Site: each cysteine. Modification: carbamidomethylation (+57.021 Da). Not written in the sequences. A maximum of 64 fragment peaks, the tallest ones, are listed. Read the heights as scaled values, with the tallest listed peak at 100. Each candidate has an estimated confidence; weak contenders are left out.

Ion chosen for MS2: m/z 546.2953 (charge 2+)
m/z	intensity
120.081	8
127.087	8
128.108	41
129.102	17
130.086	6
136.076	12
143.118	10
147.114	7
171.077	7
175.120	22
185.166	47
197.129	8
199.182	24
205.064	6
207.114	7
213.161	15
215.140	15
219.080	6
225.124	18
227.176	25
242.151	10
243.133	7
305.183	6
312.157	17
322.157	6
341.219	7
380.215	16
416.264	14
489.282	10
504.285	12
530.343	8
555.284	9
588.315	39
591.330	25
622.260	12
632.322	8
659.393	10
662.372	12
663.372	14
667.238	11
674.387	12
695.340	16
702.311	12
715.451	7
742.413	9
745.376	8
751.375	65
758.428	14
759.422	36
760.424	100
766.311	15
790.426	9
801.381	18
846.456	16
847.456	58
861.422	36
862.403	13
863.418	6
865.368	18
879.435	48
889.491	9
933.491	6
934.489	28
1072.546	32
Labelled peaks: imm(Y) 136.076; y1 175.120; a2 185.166; b2 213.161; b3 341.219; y3 416.264; b4 504.285; y5 588.315; y6 751.375; y7-H2O 861.422; y7-NH3 862.403; y7 879.435
Proposed sequence: VLQYGDIQR - high
Calculated mass: 1090.5771 Da; Intensity explained: 29%; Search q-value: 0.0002; Observed mass: 1090.576 Da; Order not fixed by the main ion series: V1-L2, G5-D6, I7-Q8

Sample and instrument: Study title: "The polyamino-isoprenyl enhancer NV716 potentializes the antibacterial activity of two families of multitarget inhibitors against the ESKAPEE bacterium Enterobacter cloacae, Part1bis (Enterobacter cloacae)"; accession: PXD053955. This sample is of Enterobacter cloacae origin. The sample: strain: ATCC 23355; material: cell lysate; extract: streptavidin enrichment of click-labelled proteins. Proteins were proteolysed with trypsin. Analysis was carried out on Q Exactive Plus. Peaks come from MaxQuant's processed lists, in which most multiply charged fragments are given as 1+.